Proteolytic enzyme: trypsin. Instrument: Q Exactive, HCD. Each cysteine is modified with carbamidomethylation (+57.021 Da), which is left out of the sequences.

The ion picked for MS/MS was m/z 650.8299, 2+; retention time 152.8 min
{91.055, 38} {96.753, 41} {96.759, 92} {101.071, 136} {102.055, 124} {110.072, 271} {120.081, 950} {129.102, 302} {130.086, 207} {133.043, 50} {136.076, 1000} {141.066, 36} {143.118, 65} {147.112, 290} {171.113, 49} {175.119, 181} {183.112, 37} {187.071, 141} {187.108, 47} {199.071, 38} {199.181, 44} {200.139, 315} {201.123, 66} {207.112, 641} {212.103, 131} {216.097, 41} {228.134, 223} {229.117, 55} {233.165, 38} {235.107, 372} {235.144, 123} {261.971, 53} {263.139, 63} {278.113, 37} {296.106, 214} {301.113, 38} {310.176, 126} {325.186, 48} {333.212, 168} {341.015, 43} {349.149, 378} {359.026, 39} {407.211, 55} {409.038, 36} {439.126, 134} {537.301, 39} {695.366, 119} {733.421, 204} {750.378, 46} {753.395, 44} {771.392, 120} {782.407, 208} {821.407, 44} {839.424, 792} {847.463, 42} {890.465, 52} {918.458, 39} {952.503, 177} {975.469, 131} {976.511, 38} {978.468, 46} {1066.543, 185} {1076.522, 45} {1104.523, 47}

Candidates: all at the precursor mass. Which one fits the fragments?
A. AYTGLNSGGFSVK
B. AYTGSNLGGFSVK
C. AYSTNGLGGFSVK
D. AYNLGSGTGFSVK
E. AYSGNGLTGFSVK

Best fit: D
Tally of matched b and y ions: 5 for A, 5 for B, 5 for C, 10 for D and 5 for E.

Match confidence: 99%
Annotation:
  120.081 imm F
  129.102 y1-H2O
  130.086 y1-NH3
  136.076 imm Y
  143.118 internal LG-CO
  147.112 y1
  171.113 internal LG
  187.108 internal SV
  200.139 internal NL-CO
  207.112 a2
  216.097 internal GTG
  228.134 internal NL
  235.107 b2
  278.113 internal YN
  333.212 y3
  349.149 b3
  537.301 y5
  695.366 y7
  782.407 y8
  821.407 y9-H2O
  839.424 y9
  952.503 y10
  1066.543 y11
Likely co-fragmented peptide: IIREDGSFGENPNIVYK [z=3] - y2 310.176, y6 733.421, b7 771.392, y7 847.463, b8 918.458, y8 976.511, b10 1104.523